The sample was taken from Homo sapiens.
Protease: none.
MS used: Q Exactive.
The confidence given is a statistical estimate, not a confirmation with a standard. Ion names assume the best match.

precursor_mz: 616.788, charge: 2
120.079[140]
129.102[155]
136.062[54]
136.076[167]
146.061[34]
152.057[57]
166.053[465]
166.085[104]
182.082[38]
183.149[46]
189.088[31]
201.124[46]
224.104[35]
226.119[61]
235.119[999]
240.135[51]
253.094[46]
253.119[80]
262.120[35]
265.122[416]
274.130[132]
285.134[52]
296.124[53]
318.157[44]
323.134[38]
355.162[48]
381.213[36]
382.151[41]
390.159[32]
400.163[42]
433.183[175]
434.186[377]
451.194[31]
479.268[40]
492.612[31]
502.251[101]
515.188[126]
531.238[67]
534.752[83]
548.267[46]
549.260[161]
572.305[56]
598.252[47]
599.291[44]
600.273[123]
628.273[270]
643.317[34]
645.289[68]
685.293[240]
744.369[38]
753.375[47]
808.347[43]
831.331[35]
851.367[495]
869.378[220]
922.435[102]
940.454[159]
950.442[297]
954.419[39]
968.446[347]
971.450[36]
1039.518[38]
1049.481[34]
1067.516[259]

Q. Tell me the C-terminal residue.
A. Methionine (M)

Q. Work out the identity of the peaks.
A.
- Imm-F, 120.079
- y1, 166.053
- y2-64, 201.124
- y2, 265.122
- b2, 285.134
- b3-18, 382.151
- b3, 400.163
- b4, 515.188
- a5, 600.273
- b5, 628.273
- b6, 685.293
- b8-18, 851.367
- b8, 869.378
- a9, 940.454
- b9-18, 950.442
- b9, 968.446
- a10, 1039.518
- b10, 1067.516

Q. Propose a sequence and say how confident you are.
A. HFDDIGPSVVM(ox)
Confidence in the match: confident